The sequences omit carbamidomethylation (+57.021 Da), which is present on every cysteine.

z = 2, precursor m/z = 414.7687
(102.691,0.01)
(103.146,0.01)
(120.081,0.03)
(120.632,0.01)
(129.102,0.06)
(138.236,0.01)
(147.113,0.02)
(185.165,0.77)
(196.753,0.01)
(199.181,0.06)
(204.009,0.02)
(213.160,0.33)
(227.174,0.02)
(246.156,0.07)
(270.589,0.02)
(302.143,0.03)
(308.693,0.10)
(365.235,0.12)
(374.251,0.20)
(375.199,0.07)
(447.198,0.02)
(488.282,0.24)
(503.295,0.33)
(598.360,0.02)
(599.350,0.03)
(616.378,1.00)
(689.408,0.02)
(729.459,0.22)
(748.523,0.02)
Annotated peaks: 147.11 -> y1 +K; 374.25 -> y3 +AR; 503.30 -> y4 +E; 616.38 -> y5 +L; 308.69 -> y5^2; 729.46 -> y6 +L; 365.24 -> y6^2; 213.16 -> b2 +VL; 129.10 -> y1-18; 599.35 -> y5-17; 185.17 -> a2; 199.18 -> int. LL-28; 227.17 -> int. LL
Suggested sequence: VLLEARK
Confidence in the match: 0.99
Other candidates: -
Modified residues: none | Molecular formula: C37H69N11O10 | Calculated monoisotopic mass: 827.5229 Da | Share of listed intensity explained: 84% | Backbone bonds with an ion: 5 of 6 | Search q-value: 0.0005 | Stretches of unproven order: A5-R6

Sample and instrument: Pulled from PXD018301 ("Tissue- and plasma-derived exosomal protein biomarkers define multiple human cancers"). Species listed for the study: Homo sapiens and Mus musculus. Conditions of this sample: strain: AsPC-1 (pancreatic cancer cell line); material: exosomes from cell culture supernatant; extract: sequential ultracentrifugation, tryptic digest. Digestion: trypsin. Fragmentation by HCD.